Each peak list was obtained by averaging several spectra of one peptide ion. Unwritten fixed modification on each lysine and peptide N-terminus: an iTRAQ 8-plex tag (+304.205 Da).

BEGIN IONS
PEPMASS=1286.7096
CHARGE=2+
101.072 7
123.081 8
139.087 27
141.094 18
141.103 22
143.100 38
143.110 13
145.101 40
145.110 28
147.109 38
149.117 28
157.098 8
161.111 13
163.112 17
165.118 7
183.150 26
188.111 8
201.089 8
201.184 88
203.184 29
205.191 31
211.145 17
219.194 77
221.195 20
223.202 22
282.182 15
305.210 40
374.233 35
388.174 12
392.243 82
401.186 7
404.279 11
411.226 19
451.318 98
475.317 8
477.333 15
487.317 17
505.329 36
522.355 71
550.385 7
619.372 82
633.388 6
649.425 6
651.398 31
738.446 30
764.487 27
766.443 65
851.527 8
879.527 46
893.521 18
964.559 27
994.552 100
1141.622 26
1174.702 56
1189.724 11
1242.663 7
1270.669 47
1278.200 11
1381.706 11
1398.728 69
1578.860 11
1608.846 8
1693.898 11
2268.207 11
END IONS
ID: SLNFLDFEQPIAELEAK
Confidence: firm, 99%
Next best: none
Mods: only the fixed ones; Chemical formula: C104[13C]14H186N26[15N]2O35; Matched intensity: 62%; Protein: Acetyl-coenzyme A carboxylase carboxyl transferase subunit alpha (accA, P0ABD5); Protein positions: 2-18; Taxon: Escherichia coli
Peak identities:
451.318,y1
522.355,y2
651.398,y3
764.487,y4
893.521,y5
964.559,y6
1174.702,y8
1578.860,y11
1693.898,y12
392.243,b1
505.329,b2
619.372,b3
766.443,b4
879.527,b5
994.552,b6
1141.622,b7
1270.669,b8
1398.728,b9
1608.846,b11
633.388,y3-H2O
487.317,b2-H2O
1381.706,b9-NH3
477.333,a2
738.446,a4
851.527,a5
1242.663,a8
1278.200,precursor-NH3^2
183.150,int(PI-CO)
201.089,int(AE)
211.145,int(PI)
282.182,int(PIA)
411.226,int(PIAE)
101.072,Q immonium
305.210,tag ion

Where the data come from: The sample was taken from Escherichia coli. How were the ions fragmented? By HCD.